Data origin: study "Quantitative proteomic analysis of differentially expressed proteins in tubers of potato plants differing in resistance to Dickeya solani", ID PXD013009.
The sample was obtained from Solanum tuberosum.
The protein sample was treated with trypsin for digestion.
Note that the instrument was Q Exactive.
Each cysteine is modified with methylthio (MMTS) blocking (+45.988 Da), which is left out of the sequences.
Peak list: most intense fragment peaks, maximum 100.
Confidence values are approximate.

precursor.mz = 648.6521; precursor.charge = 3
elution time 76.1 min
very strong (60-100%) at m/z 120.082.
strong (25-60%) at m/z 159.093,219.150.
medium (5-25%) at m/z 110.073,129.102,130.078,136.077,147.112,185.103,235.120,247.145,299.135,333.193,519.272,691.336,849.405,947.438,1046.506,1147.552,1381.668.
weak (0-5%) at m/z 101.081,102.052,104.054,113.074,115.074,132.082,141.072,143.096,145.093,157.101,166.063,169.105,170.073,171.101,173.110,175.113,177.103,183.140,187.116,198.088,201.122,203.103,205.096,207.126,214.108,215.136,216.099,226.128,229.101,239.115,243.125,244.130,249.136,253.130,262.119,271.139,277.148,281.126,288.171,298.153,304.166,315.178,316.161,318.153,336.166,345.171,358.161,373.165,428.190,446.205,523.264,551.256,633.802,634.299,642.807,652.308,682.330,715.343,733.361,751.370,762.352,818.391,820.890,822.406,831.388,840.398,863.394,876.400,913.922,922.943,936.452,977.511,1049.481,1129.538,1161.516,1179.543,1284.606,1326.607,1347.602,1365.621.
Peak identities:
mz,ion
147.112,y(1) +K
333.193,y(2) +W
519.272,y(3) +W
762.352,y(5) +NE
876.400,y(6) +N
947.438,y(7) +A
1046.506,y(8) +V
1147.552,y(9) +T
1284.606,y(10) +H
642.807,y(10) 2+
1381.668,y(11) +P
691.336,y(11) 2+
820.890,y(14) 2+ +GTT
849.405,y(15) 2+ +G
922.943,y(16) 2+ +F
247.145,b(2) +VF
304.166,b(3) +G
129.102,y(1)-H2O
316.161,y(2)-NH3
373.165,y(5)-NH3 2+
1129.538,y(9)-H2O
633.802,y(10)-H2O 2+
634.299,y(10)-NH3 2+
682.330,y(11)-H2O 2+
840.398,y(15)-H2O 2+
219.150,a(2)
177.103,internal-FG-CO
198.088,internal-GGT-H2O
201.122,internal-TV
203.103,internal-TT
205.096,internal-FG
207.126,internal-PH-CO
216.099,internal-GGT
235.120,internal-PH
239.115,internal-HT
262.119,internal-FGG
336.166,internal-TPH
110.073,imm. H
120.082,imm. F
159.093,imm. W
Proposed peptides:
1) VFGGTTPHTVANNEWWK [very high, 99%]
Monoisotopic mass: 1942.9326 Da | Error: +1.0 ppm | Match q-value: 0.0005 | Protein match: ATOZI1 (LOC102587721, M1C6M1) | Residues: 29-45 | Taxon: Solanum tuberosum | Measured neutral mass: 1942.934 Da